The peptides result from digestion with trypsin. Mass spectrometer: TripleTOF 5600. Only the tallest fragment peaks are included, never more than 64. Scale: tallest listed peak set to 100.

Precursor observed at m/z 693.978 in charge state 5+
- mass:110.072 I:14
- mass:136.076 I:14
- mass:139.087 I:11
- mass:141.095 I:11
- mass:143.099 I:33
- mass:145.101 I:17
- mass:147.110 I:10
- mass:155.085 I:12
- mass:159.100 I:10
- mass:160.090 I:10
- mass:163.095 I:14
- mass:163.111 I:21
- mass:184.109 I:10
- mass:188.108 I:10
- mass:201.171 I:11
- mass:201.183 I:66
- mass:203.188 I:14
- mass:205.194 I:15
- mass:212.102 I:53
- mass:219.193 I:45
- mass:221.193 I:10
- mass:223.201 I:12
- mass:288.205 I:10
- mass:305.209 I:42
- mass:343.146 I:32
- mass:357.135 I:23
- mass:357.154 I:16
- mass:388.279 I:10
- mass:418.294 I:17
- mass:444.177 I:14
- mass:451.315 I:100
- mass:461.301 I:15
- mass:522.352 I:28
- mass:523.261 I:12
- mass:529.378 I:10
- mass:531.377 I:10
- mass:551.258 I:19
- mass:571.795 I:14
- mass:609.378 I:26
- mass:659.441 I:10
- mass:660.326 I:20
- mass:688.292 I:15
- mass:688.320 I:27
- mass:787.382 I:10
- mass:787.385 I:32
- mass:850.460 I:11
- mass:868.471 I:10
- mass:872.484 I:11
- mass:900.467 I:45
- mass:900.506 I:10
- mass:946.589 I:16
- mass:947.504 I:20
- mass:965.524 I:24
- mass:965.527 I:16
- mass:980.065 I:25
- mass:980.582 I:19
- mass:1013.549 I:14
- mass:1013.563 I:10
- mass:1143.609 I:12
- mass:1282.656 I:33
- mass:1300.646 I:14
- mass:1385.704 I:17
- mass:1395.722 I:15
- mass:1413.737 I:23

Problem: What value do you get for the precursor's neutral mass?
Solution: 3464.854 Da, the result of (m/z minus 1.00728) times 5.

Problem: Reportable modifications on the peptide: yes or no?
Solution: Yes. Present: an iTRAQ 8-plex tag on K15 and an iTRAQ 8-plex tag on K27.

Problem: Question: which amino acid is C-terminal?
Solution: K = lysine.

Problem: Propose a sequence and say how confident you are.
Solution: ALNDHHVLLEGTLLK(itraq8)PNMVTPGSDSAK(itraq8) (0.99)

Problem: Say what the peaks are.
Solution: {"y1": 451.315, "b8": 900.467, "intact tag": 305.209, "b12-H2O": 1282.656, "b7": 787.385, "y2": 522.352, "b6": 688.320, "y3": 609.378, "b15++": 980.065, "y7": 965.524, "b13": 1413.737, "y7-H2O": 947.504, "b5": 551.258, "b13-H2O": 1395.722, "b9": 1013.549, "immonium H": 110.072, "b10++": 571.795, "b12": 1300.646, "a5": 523.261, "y6-H2O": 850.460, "y6": 868.471}

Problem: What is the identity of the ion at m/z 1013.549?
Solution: m/z 1013.549, ion b9, the first 9 residues (ALNDHHVLL), charge 1+.

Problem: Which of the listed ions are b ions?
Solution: b5, b6, b7, b8, b9, b10, b12, b13 and b15.

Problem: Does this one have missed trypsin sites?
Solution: None were missed.